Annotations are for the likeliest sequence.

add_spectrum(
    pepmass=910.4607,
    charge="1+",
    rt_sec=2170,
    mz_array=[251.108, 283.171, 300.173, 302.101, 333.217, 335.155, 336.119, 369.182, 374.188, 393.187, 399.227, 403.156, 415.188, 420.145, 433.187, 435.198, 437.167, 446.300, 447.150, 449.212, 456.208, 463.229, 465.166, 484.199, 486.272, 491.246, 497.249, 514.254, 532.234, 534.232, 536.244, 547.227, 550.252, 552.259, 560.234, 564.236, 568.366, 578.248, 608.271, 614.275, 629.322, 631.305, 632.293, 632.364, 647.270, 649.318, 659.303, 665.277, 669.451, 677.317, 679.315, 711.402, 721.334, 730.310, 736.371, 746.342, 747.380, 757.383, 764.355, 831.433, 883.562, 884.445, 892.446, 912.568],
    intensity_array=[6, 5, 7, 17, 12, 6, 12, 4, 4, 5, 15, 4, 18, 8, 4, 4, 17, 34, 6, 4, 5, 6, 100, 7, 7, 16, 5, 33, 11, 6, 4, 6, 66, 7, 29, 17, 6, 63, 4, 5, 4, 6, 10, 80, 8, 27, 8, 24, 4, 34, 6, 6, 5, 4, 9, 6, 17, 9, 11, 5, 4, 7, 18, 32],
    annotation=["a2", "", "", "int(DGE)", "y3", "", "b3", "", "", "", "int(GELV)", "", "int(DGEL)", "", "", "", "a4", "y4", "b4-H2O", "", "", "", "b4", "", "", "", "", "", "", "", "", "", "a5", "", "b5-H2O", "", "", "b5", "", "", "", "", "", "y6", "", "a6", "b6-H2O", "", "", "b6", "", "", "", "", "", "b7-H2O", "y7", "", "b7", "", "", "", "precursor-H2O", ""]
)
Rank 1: YDGELVSK
Confidence in the match: 0.99
Mods: none; Calculated monoisotopic mass: 909.4444 Da; Bonds covered: 7 of 7; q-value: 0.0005; Residues whose order the peaks leave open: none

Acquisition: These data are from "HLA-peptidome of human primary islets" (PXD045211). Species of origin: Homo sapiens. Sample details: material: pancreatic islets; clinical group: non-diabetic donor; treatment: none (untreated); extract: HLA class I-bound peptides (W6/32 immunoprecipitation). Data were acquired on peptides that had not been treated with a protease. Acquired on timsTOF SCP.